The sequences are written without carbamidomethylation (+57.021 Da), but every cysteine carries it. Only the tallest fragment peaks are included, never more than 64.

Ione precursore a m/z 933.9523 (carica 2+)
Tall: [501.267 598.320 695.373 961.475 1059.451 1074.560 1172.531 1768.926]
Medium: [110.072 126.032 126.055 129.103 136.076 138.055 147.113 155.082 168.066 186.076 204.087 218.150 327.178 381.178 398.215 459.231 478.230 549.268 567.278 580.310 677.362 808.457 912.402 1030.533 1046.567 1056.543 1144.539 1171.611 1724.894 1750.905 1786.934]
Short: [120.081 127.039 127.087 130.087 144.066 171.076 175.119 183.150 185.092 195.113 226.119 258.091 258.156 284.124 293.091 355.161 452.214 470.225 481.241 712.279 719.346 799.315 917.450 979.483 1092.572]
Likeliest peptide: RTS(ph)ASFSIELPPPGEAK, probability 90%
Modified residues: phosphorylation on S3
Elemental formula: C79H128N21O29P
Explained intensity: 66%
Identified fragments: 120.081 is immonium F | 127.087 is internal PG-CO | 129.103 is y1-H2O | 130.087 is y1-NH3 | 147.113 is y1 | 155.082 is internal PG | 195.113 is internal PP | 218.150 is y2 | 258.156 is b2 | 284.124 is internal PGE | 327.178 is b3-H3PO4 | 355.161 is internal PGEA | 381.178 is internal PPGE | 398.215 is b4-H3PO4 | 452.214 is internal PPGEA | 478.230 is internal PPPGE | 481.241 is b9-H3PO4++ | 501.267 is y5 | 549.268 is internal PPPGEA | 580.310 is y6-H2O | 598.320 is y6 | 677.362 is y7-H2O | 695.373 is y7 | 712.279 is b6-H2O | 719.346 is b7-H3PO4 | 799.315 is b7-H2O | 808.457 is y8 | 912.402 is b8-H2O | 961.475 is b9-H3PO4 | 1059.451 is b9 | 1074.560 is b10-H3PO4 | 1144.539 is a10 | 1171.611 is b11-H3PO4 | 1172.531 is b10

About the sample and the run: The sample was obtained from Exaiptasia diaphana. Experimental condition: material: whole anemones; extract: TiO2 phosphopeptide enrichment after high pH fractionation. Enzymatic digestion was performed using trypsin. Processing: isotope clusters collapsed and converted to charge 1; other peaks left as measured.